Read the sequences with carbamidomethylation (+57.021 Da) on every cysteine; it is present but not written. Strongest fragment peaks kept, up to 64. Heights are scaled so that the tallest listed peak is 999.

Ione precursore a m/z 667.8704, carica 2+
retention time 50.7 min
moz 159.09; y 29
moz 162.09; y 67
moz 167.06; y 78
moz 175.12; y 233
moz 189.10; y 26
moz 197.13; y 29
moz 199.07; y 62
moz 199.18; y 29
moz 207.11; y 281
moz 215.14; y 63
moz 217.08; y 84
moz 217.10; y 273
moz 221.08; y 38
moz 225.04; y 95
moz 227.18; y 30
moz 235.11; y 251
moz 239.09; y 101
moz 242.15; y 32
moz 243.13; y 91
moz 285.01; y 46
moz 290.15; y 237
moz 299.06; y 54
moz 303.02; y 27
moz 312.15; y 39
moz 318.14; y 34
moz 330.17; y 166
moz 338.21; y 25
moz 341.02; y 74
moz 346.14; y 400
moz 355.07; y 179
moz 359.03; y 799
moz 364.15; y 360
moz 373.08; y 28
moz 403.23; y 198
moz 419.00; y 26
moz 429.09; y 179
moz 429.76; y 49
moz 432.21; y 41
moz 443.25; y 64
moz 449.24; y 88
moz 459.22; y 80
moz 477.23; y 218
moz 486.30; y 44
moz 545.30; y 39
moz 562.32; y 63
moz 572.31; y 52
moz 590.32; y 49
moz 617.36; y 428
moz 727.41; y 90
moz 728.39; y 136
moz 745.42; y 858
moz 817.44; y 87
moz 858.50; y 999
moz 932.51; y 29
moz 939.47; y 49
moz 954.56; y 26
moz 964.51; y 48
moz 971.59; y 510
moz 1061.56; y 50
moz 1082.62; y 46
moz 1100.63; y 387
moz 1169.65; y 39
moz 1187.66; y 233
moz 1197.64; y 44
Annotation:
175.12,y(1) +R
290.15,y(2) +D
403.23,y(3) +I
617.36,y(4) +K[hydroxyisobutyryl]
745.42,y(5) +Q
858.50,y(6) +L
429.76,y(6)^2
971.59,y(7) +L
486.30,y(7)^2
1100.63,y(8) +E
1187.66,y(9) +S
235.11,b(2) +FS
364.15,b(3) +E
477.23,b(4) +L
590.32,b(5) +L
932.51,b(7) +QK[hydroxyisobutyryl]
727.41,y(5)-18
728.39,y(5)-17
954.56,y(7)-17
1082.62,y(8)-18
1169.65,y(9)-18
217.10,b(2)-18
346.14,b(3)-18
459.22,b(4)-18
572.31,b(5)-18
207.11,a(2)
449.24,a(4)
562.32,a(5)
199.07,internal SE-18
199.18,internal LL-28
215.14,internal EL-28
217.08,internal SE
227.18,internal LL
242.15,internal LQ
243.13,internal EL
312.15,internal SEL-18
330.17,internal SEL
443.25,internal K[hydroxyisobutyryl]ID
Matches: {"FSELLQK[hydroxyisobutyryl]IDR": "90%"}
Modified residues: hydroxyisobutyrylation on K7; Formula: C60H99N15O19; Theoretical neutral mass: 1333.7242 Da; Residues the ladder does not order: none

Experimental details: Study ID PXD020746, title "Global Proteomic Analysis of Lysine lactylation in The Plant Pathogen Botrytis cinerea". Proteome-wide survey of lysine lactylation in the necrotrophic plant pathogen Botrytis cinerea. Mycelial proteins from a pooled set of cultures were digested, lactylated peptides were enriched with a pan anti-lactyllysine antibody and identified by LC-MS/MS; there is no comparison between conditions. Experimental condition: organism: Botrytis cinerea; strain: B05.10; material: mycelium; genotype: wild type; medium: YEPD; extract: anti-lactyllysine enriched tryptic peptides. Peptides were generated by digestion with trypsin. Spectra from Q Exactive HF, fragmentation method HCD.